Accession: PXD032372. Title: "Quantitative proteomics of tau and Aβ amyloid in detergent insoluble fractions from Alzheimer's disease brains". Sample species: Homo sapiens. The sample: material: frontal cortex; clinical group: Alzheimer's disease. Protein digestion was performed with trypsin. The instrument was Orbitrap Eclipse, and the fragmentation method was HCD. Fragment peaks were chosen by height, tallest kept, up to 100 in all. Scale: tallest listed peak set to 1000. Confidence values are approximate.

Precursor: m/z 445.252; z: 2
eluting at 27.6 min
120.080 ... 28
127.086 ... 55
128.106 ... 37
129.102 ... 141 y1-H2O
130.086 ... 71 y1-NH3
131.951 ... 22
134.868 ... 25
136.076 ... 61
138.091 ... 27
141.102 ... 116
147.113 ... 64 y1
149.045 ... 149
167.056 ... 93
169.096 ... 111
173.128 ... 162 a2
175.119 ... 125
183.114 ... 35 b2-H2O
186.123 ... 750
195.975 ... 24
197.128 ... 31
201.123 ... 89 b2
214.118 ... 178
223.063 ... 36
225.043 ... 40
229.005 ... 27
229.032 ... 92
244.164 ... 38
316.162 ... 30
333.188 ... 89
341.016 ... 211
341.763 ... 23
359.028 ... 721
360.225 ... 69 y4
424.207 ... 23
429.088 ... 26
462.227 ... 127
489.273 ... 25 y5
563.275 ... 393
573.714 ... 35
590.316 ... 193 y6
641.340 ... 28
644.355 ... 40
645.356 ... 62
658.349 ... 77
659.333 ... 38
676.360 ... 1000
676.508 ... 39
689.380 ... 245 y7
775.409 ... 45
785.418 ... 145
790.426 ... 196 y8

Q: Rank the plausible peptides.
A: VTVTEGGVK (confident, 99%)
Probably mixed in: NVLTESAR (2+), giving y1 (175.119), b2 (214.118), y3 (333.188), y4 (462.227), y5 (563.275), y6 (676.360)